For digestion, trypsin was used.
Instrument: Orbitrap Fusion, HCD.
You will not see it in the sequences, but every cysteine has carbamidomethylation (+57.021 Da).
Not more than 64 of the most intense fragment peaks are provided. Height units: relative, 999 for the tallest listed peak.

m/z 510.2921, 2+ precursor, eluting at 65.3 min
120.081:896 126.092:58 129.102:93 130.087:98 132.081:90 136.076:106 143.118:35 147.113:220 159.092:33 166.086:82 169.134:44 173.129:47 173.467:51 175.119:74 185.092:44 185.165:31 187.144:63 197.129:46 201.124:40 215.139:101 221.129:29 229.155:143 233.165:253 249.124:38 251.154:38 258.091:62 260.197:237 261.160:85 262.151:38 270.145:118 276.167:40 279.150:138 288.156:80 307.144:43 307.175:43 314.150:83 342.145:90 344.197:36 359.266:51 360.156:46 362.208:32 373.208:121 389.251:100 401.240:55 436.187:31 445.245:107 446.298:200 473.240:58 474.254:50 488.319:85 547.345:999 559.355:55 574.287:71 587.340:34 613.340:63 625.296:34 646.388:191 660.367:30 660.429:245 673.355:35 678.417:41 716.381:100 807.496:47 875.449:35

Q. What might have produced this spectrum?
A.
#1 [-17.0265]-QTFITSVIK: very high

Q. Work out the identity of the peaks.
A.
mz,ion
147.113,y_1 +K
260.197,y_2 +I
359.266,y_3 +V
446.298,y_4 +S
547.345,y_5 +T
660.429,y_6 +I
807.496,y_7 +F
360.156,b_3 +[-17.0265]-QTF
473.240,b_4 +I
574.287,b_5 +T
129.102,y_1-H2O
130.087,y_1-NH3
215.139,y_4-NH3²⁺
342.145,b_3-H2O
185.092,a_2
445.245,a_4
221.129,TF-CO internal
233.165,FI-CO internal
249.124,TF internal
261.160,FI internal
270.145,TSV-H2O internal
288.156,TSV internal
344.197,TFI-H2O internal
362.208,TFI internal
401.240,ITSV internal
120.081,imm. F

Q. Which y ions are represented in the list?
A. y1, y2, y3, y4, y5, y6 and y7.

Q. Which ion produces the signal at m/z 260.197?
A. m/z 260.197 corresponds to y_2, i.e. the last 2 residues (IK), charge 1+.